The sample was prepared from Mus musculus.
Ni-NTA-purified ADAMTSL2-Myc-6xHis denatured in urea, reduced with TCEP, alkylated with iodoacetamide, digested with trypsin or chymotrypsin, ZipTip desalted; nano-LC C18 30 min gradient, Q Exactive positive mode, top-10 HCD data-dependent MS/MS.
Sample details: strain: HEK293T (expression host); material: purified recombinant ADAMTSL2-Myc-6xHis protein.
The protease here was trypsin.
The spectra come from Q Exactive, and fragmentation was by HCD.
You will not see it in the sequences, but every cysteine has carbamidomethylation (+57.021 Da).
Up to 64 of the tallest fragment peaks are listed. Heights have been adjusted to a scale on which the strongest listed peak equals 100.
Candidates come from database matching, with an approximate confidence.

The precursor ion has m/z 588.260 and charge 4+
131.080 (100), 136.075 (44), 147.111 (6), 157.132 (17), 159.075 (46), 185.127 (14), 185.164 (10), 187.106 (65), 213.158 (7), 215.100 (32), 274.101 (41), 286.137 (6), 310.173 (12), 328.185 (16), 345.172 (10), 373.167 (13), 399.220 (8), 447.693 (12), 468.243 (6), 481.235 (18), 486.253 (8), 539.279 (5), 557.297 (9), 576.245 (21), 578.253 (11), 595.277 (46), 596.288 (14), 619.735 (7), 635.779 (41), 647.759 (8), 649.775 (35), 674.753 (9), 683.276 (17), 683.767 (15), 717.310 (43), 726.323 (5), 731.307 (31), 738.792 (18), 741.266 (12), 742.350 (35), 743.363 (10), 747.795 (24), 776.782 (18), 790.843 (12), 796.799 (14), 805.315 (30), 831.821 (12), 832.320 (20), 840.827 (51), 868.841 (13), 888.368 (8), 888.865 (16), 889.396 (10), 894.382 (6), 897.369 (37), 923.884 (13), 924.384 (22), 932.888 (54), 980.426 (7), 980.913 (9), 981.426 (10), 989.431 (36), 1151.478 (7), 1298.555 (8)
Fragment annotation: none made
Sequence: no confident match
Precursor neutral mass: 2349.011 Da